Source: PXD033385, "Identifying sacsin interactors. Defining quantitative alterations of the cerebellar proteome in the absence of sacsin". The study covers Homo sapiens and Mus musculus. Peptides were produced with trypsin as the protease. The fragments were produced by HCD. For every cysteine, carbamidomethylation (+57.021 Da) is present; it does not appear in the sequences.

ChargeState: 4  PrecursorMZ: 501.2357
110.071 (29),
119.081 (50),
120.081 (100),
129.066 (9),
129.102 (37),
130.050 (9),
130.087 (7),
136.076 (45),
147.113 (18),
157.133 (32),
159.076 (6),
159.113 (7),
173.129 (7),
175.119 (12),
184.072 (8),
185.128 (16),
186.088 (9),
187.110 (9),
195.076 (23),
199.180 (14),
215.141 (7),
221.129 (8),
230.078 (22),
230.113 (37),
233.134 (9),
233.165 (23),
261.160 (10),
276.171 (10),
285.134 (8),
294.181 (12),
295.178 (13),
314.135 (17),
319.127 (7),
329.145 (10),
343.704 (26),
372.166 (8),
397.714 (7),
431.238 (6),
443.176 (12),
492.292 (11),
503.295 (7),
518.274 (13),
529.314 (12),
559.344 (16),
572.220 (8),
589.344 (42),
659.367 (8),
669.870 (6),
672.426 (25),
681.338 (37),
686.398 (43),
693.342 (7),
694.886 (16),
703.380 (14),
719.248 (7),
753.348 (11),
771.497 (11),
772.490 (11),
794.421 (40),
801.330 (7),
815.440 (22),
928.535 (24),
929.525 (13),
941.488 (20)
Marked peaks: 147.113 = y1 | 294.181 = y2 | 431.238 = y3 | 518.274 = y4 | 681.338 = y5 | 794.421 = y6 | 397.714 = y6²⁺ | 941.488 = y7 | 230.113 = b2 | 801.330 = b7 | 129.102 = y1-H2O | 130.087 = y1-NH3 | 276.171 = y2-H2O | 314.135 = internal PTD | 372.166 = internal SHF | 443.176 = internal PTDE | 572.220 = internal PTDEE | 110.071 = immonium H | 120.081 = immonium F | 136.076 = immonium Y
Sequences that fit:
  TQPTDEEM[Oxidation]LFIYSHFK | secure, 99%
Modifications: oxidation on M8
Backbone bonds with an ion: 9 of 15
Source protein: Acyl-CoA-binding protein (Dbi, P31786)
Position in protein: 18-33
Neutral mass: 2000.914 Da
Probably mixed in: IANFKIEPPGLFR (3+, m/z 501.29): 175.119 = y1 | 185.128 = b2 | 492.292 = y4 | 589.344 = y5 | 686.398 = y6 | 815.440 = y7